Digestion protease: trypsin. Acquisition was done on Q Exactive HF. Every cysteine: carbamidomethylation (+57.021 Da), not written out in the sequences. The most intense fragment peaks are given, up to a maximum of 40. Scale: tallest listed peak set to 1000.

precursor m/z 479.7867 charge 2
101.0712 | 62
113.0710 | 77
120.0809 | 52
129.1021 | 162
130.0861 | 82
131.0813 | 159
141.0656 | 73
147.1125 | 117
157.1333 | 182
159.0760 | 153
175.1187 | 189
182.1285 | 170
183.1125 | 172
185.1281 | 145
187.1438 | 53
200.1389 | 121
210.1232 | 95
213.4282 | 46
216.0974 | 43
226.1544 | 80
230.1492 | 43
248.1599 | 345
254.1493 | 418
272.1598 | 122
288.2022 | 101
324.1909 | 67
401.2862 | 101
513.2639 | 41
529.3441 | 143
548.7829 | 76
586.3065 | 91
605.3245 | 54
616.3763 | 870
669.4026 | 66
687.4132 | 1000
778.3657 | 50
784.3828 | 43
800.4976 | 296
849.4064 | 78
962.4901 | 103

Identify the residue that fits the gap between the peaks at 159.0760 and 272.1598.
The spacing of 113.0838 matches leucine or isoleucine (L/I), whose residue mass is 113.0841.

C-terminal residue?
Arginine, symbol R.

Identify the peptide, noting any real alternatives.
GTLASQLLR
Confidence: 0.99

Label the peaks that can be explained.
175.1187,y1
288.2022,y2
401.2862,y3
529.3441,y4
616.3763,y5
687.4132,y6
800.4976,y7
159.0760,b2
272.1598,b3
669.4026,y6-H2O
141.0656,b2-H2O
254.1493,b3-H2O
131.0813,a2
157.1333,int LA-CO
185.1281,int LA
216.0974,int SQ
101.0712,imm(Q)

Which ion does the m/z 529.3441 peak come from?
The annotation at m/z 529.3441 is y4, which stands for the last 4 residues (QLLR), charge 1+.